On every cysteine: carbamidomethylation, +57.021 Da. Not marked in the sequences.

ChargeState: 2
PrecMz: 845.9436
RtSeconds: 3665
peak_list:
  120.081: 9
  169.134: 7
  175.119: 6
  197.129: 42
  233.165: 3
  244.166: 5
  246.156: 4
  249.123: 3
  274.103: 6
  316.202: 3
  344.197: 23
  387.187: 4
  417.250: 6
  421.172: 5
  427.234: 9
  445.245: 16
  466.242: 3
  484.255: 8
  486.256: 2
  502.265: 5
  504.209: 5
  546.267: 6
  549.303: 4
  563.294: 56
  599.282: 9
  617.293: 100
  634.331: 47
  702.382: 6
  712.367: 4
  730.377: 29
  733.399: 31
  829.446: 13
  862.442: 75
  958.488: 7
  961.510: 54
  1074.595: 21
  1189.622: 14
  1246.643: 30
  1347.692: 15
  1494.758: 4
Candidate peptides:
1) (+26)-LGFTGDLVEVAPGYAR: 0.90
Modifications: an acetaldehyde adduct on the N-terminus; Calculated mass: 1689.8726 Da; Mass error: +0.0 ppm; Share of listed intensity explained: 97%; Bonds covered: 13 of 15; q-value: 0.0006; Taxon: Synechocystis sp.; Order not fixed by the main ion series: L1-G2, G13-Y14
Interpreted peaks: 120.081 [Imm-F] | 169.134 [a(2)] | 175.119 [y(1)] | 197.129 [b(2)] | 246.156 [y(2)] | 249.123 [int. FT] | 274.103 [int. TGD] | 316.202 [a(3)] | 344.197 [b(3)] | 387.187 [int. TGDL] | 417.250 [a(4)] | 421.172 [int. FTGD] | 427.234 [b(4)-H2O] | 445.245 [b(4)] | 466.242 [y(4)] | 484.255 [b(5)-H2O] | 502.265 [b(5)] | 546.267 [y(5)-NH3] | 563.294 [y(5)] | 599.282 [b(6)-H2O] | 617.293 [b(6)] | 634.331 [y(6)] | 702.382 [a(7)] | 712.367 [b(7)-H2O] | 730.377 [b(7)] | 733.399 [y(7)] | 829.446 [b(8)] | 862.442 [y(8)] | 958.488 [b(9)] | 961.510 [y(9)] | 1074.595 [y(10)] | 1189.622 [y(11)] | 1246.643 [y(12)] | 1347.692 [y(13)] | 1494.758 [y(14)]

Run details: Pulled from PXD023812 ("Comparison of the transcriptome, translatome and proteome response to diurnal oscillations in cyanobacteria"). Sample organism: Synechocystis sp. PCC 6803 substr. GT-I. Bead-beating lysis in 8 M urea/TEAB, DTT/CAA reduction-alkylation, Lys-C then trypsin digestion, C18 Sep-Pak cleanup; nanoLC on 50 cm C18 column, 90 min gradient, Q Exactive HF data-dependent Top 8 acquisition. The digesting enzyme was trypsin. How were the spectra acquired? On Q Exactive HF, using HCD.